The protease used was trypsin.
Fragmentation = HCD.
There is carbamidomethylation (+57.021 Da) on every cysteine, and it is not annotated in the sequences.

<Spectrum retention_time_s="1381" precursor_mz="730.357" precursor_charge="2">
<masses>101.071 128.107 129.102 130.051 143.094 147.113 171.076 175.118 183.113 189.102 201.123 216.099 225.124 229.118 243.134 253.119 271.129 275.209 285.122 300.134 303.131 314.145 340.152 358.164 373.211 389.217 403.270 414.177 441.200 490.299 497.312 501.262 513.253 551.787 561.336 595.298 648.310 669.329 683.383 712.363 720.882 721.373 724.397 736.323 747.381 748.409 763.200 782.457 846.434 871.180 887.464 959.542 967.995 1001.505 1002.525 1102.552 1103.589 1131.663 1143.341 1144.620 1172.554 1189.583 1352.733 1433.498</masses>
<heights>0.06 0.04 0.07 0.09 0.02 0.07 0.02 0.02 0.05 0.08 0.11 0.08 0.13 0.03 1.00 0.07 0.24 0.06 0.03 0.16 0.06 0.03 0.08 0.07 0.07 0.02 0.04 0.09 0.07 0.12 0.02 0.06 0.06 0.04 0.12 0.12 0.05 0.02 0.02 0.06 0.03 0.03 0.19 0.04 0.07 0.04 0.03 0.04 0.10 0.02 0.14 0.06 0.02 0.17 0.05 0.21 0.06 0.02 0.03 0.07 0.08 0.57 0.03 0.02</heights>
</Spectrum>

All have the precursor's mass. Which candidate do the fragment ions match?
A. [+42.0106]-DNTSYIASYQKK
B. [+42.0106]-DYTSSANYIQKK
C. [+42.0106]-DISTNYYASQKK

Candidate C. Matches among the b and y ions: 5 for A, 3 for B and 16 for C.

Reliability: secure
Ion assignments: y1 at 147.11, y2 at 275.21, y3 at 403.27, y4 at 490.30, y5 at 561.34, y6 at 724.40, y7 at 887.46, y8 at 1001.51, y8^2+ at 501.26, y9 at 1102.55, y9^2+ at 551.79, y10 at 1189.58, y10^2+ at 595.30, b2 at 271.13, b3 at 358.16, b6 at 736.32, y1-H2O at 129.10, y10-NH3 at 1172.55, b2-H2O at 253.12, b3-H2O at 340.15, b4-H2O at 441.20, b11-H2O^2+ at 648.31, a1 at 130.05, a2 at 243.13, int IS-H2O at 183.11, int IS at 201.12, int TN at 216.10, int STN-H2O at 285.12, int STN at 303.13, imm. Q at 101.07